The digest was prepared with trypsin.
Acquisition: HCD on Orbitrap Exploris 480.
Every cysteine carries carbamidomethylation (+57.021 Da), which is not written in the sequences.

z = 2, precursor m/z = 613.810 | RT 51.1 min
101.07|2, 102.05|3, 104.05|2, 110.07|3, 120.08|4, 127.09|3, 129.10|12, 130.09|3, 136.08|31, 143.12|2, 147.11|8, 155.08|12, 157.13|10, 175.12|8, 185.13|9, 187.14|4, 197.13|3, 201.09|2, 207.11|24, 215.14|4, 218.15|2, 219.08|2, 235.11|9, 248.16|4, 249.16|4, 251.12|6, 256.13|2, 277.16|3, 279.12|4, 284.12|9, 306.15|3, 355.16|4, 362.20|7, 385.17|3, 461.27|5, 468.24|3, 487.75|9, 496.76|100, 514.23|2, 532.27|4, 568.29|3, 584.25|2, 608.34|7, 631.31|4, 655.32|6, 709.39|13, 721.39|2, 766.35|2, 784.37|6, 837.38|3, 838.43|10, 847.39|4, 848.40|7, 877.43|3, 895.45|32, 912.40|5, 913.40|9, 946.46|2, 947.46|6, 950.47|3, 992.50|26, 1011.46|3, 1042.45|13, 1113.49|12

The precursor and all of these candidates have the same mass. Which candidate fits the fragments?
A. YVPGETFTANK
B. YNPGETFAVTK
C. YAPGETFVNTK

C, that is, YAPGETFVNTK.

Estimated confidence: fairly high
Assignments: 147.11 = y1, 248.16 = y2, 362.20 = y3, 461.27 = y4, 608.34 = y5, 709.39 = y6, 838.43 = y7, 895.45 = y8, 992.50 = y9, 496.76 = y9^2+, 235.11 = b2, 129.10 = y1-H2O, 130.09 = y1-NH3, 877.43 = y8-H2O, 487.75 = y9-H2O^2+, 847.39 = b8-H2O, 207.11 = a2, 127.09 = int. PG-CO, 155.08 = int. PG, 284.12 = int. PGE, 355.16 = int. APGE, 385.17 = int. PGET, 631.31 = int. PGETFV, 102.05 = imm E, 120.08 = imm F, 136.08 = imm Y
Apparently also in the isolation window: IAEEESYVMR, charge 2, m/z 613.79; its peaks: 175.12 = y1, 185.13 = b2, 568.29 = y4, 655.32 = y5, 784.37 = y6, 913.40 = y7, 1042.45 = y8, 1113.49 = y9